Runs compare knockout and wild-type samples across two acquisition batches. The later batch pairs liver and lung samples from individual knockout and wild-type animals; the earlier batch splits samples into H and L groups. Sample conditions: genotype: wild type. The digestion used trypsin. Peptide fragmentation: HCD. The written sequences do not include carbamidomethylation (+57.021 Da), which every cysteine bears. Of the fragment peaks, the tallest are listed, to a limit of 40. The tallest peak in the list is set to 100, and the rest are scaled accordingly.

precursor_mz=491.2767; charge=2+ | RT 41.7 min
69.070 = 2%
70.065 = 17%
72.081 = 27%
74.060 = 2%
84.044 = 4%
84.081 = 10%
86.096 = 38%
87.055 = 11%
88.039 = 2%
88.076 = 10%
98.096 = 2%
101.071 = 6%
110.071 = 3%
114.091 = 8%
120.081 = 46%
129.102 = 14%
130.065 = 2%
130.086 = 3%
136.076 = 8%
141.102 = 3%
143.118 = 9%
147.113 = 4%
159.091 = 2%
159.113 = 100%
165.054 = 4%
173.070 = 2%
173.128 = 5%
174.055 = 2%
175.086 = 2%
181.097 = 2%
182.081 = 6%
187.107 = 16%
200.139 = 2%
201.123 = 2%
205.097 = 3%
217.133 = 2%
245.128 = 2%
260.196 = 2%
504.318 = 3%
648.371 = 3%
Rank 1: SVFGSPFLK, 65% or another sequence or form, 35%
Precursor neutral mass: 980.539 Da
Fragment matches:
- 147.113: y1 +K
- 260.196: y2 +L
- 504.318: y4 +PF
- 648.371: y6 +GS
- 187.107: b2 +SV
- 129.102: y1-H2O
- 130.086: y1-NH3
- 159.113: a2
- 205.097: FG internal
- 217.133: PF-CO internal
- 245.128: PF internal
- 70.065: imm P
- 72.081: imm V
- 84.081: imm K-NH3
- 86.096: imm L/I
- 120.081: imm F